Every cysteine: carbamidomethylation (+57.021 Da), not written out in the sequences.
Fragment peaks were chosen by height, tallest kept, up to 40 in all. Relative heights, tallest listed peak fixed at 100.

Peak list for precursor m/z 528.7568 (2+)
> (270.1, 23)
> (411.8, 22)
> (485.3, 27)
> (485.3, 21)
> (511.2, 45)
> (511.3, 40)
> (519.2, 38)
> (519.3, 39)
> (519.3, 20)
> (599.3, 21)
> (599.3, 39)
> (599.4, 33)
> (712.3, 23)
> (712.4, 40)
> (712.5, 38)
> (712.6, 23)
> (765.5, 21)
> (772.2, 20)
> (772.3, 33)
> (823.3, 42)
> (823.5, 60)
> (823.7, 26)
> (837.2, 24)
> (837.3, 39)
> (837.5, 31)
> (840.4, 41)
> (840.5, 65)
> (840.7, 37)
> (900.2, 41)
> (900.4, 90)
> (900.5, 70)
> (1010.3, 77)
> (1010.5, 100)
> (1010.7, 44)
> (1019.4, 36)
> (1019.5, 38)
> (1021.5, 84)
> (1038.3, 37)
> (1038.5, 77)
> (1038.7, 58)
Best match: SEQLNSHNK
P(correct): 90%
Could also be: nothing close
Mods: none
Theoretical neutral mass: 1055.4996 Da
Matched intensity: 11%
Protein match: Uncharacterized protein (TS59_0716, A0AAE2JTR4)
Precursor neutral mass: 1055.499 Da
Residues whose order the peaks leave open: S1-E2, S6-K9
Annotation:
411.8,y7-H2O^2
485.3,y4
599.3,y5
712.4,y6
840.5,y7

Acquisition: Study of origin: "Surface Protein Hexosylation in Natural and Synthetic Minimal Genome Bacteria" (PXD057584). The study covers Mycoplasmoides genitalium G37 and Mycoplasma mycoides subsp. capri str. GM12. Experimental condition: strain: JCVI-Syn3A; material: membrane-enriched cell fraction; genotype: synthetic minimal genome; medium: SP4 medium with 3 mg/mL maltose; time: stationary phase; extract: trypsin/Lys-C digest, C18 cleanup. The digest was prepared with trypsin. MS instrument: LTQ Orbitrap Velos Pro. The fragment scans are low resolution (about ±0.5 m/z).